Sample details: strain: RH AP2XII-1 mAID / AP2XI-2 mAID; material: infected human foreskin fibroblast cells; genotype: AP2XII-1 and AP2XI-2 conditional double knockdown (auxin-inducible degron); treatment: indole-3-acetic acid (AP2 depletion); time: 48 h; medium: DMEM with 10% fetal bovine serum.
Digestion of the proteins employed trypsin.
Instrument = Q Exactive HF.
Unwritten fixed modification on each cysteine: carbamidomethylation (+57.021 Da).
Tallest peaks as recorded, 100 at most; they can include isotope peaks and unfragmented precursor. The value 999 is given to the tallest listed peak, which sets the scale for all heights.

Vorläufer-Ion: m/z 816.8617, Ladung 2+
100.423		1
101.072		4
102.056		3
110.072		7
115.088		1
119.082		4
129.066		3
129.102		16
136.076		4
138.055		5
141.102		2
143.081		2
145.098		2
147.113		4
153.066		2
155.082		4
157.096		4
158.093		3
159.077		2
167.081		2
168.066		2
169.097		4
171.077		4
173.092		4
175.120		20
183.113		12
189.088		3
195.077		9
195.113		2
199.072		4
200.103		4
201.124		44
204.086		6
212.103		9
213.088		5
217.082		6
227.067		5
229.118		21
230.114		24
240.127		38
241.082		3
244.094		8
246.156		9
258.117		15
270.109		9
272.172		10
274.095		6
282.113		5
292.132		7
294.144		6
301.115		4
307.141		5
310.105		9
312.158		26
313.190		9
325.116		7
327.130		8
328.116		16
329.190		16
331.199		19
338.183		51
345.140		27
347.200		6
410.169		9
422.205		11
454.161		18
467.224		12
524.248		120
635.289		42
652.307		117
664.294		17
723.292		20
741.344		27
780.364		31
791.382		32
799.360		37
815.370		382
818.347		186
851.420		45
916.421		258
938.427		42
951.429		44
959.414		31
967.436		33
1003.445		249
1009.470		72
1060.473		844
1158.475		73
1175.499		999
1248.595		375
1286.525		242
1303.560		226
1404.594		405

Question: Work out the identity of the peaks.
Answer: y1 +R (175.120), y2 +Y (338.183), y3 +E (467.224), y4 +G (524.248), y5 +Q (652.307), y7 +TY (916.421), y8 +S (1003.445), y9 +G (1060.473), y10 +D (1175.499), y11 +Q (1303.560), y12 +T (1404.594), b2 +EV (229.118), y1-NH3 (158.093), y10-NH3 (1158.475), y11-NH3 (1286.525), b3-H2O (312.158), a1 (102.056), a2 (201.124), internal ST-H2O (171.077), internal ST (189.088), internal TQ-H2O (212.103), internal TQ (230.114), internal QD (244.094), internal YQ (292.132), internal QDG (301.115), internal TQD-H2O (327.130), internal TQD (345.140), immonium Q (101.072), immonium Y (136.076)

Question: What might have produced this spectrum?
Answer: EVTQDGSTYQGEYR
Confidence: 99%

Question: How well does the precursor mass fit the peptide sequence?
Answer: By calculation the m/z is 816.8604, which means an error of +1.5 ppm.

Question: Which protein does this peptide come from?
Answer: MORN repeat-containing protein (BN1205_040360, B6KP13, Toxoplasma gondii), residues 203 to 216.

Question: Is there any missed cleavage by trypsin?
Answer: Missed cleavages: none.